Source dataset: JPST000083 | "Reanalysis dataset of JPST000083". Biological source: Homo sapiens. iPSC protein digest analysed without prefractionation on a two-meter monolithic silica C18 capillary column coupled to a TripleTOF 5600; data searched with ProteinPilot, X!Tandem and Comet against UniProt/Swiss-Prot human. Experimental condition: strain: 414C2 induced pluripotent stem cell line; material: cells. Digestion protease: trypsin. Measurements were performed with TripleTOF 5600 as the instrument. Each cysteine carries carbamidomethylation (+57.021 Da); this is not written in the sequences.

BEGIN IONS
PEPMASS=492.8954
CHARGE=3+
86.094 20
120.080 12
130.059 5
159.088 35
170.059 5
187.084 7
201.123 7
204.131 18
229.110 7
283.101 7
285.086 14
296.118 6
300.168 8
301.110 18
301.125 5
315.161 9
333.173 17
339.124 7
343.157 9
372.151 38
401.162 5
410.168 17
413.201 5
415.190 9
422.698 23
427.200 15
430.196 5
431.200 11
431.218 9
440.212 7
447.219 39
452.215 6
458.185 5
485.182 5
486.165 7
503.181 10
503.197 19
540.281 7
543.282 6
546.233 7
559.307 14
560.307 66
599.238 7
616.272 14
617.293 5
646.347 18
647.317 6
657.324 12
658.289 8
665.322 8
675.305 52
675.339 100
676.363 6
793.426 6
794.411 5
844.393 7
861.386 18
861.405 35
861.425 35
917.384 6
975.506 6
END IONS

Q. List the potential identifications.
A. DGQAMLWDLNEGK
ID confidence: very strong, 99%

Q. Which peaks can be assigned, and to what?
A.
mz,ion
204.131,y2 +GK
333.173,y3 +E
447.219,y4 +N
560.307,y5 +L
675.339,y6 +D
861.405,y7 +W
431.200,y7 2+
301.110,b3 +DGQ
372.151,b4 +A
503.197,b5 +M
616.272,b6 +L
917.384,b8 +WD
315.161,y3-H2O
430.196,y4-NH3
543.282,y5-NH3
657.324,y6-H2O
844.393,y7-NH3
422.698,y7-NH3 2+
283.101,b3-H2O
485.182,b5-H2O
486.165,b5-NH3
599.238,b6-NH3
300.168,internal-LW
343.157,internal-DLN
546.233,internal-MLWD
86.094,imm L/I

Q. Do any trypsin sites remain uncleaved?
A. Zero.